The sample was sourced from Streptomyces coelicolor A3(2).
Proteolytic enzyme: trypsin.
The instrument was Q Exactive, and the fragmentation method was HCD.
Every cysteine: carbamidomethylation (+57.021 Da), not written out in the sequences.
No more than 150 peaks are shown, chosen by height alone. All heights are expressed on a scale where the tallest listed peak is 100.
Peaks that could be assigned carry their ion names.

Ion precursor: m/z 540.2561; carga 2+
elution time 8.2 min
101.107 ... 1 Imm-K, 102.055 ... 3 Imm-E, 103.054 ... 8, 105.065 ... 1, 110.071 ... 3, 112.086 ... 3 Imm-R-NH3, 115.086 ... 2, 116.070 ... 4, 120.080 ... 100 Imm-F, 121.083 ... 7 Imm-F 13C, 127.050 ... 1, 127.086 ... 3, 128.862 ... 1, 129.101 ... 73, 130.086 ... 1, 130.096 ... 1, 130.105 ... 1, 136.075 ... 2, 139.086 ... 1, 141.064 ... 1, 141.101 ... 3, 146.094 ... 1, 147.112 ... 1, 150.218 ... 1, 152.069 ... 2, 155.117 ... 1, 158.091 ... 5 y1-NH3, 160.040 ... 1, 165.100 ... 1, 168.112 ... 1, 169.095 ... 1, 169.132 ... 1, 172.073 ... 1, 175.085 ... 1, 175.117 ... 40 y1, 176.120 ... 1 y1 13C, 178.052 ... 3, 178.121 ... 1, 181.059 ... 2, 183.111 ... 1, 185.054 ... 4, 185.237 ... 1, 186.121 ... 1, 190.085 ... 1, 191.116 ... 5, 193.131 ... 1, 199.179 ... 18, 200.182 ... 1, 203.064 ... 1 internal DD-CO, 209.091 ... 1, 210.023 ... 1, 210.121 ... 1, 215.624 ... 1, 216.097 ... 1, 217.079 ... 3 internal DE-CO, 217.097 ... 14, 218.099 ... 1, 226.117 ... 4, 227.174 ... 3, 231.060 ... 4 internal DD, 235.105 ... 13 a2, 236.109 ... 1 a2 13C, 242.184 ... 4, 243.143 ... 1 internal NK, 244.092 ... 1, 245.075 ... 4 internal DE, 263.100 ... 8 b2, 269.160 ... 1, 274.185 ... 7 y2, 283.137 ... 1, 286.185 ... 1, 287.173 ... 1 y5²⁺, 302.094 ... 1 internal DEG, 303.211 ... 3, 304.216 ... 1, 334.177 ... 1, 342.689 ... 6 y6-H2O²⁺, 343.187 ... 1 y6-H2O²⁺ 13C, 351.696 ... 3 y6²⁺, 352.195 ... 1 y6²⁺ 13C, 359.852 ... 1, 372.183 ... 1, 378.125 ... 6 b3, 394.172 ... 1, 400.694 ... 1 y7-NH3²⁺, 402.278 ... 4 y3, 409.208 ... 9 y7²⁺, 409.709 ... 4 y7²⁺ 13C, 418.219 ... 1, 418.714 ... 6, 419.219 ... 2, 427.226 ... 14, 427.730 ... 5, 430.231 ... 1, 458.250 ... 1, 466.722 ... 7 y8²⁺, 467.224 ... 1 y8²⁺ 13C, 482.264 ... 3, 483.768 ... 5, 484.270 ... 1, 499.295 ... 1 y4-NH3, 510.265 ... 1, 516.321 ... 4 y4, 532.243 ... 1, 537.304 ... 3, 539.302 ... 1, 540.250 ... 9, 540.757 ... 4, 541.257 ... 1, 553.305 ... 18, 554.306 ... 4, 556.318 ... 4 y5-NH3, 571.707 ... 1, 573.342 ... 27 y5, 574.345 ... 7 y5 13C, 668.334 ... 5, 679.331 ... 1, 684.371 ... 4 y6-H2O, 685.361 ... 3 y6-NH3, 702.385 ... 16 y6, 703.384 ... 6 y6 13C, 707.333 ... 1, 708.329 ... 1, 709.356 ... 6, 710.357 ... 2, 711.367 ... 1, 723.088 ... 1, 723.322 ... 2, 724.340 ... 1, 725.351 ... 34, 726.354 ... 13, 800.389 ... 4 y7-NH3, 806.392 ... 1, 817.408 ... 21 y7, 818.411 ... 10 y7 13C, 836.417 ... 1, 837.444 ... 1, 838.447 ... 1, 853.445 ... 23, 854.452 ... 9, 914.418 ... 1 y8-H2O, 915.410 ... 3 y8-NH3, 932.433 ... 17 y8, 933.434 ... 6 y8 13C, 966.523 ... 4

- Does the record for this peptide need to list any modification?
  No, there is none to report.

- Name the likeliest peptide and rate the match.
  FDDEGNKVR, 99%

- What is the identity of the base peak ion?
  The ion at m/z 120.080 is Imm-F, corresponding to the immonium ion of phenylalanine.

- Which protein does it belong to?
  Large ribosomal subunit protein uL24 (rplX, Q9L0C9), residues 90 to 98.

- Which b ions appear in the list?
  b2 and b3.